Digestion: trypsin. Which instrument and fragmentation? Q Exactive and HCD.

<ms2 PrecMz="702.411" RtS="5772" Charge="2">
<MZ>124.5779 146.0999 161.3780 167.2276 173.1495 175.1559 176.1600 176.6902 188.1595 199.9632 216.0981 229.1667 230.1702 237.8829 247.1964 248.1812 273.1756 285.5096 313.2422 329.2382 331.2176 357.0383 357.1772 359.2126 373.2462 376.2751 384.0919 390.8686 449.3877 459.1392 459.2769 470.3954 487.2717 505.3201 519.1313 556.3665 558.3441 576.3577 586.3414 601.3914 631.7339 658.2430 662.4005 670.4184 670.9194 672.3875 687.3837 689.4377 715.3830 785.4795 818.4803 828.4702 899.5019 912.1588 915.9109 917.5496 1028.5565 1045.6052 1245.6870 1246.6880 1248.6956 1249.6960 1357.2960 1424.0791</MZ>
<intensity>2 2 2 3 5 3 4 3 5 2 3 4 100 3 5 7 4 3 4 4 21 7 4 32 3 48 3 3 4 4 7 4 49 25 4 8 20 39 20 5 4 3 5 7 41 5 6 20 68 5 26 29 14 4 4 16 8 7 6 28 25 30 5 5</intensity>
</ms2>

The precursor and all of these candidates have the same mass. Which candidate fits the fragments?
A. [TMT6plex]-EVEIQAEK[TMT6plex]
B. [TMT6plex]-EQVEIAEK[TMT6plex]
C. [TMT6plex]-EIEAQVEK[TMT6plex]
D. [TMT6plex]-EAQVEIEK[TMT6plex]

Chosen: B ([TMT6plex]-EQVEIAEK[TMT6plex]).

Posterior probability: 0.99
Matched peaks:
intact tag 230.1702
a1 331.2176
internal QVE 357.1772
b1 359.2126
y1 376.2751
y6++ 459.2769
b2 487.2717
y2 505.3201
a3 558.3441
y3 576.3577
b3 586.3414
a4 687.3837
y4 689.4377
b4 715.3830
y5 818.4803
b5 828.4702
b6 899.5019
y6 917.5496
b7 1028.5565
y7 1045.6052